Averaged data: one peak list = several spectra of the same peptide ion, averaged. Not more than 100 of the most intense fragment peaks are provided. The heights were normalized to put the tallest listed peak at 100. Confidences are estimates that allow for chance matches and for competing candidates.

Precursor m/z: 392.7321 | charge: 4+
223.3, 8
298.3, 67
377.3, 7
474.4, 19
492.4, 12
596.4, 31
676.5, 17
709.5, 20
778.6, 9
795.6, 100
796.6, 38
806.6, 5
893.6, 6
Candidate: RPPPDLPSLLLHGR 60%
Assignments:
| m/z | ion |
|---|---|
| 298.3 | y(8)³⁺ or y(5)²⁺ |
| 676.5 | b(6) |
| 778.6 | y(7)-NH3 |
| 795.6 | y(7) |
| 796.6 | y(7) isotope |

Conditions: The specimen is from Zea mays. The data were collected using HCD fragmentation. Fragment tolerance: 0.5 m/z.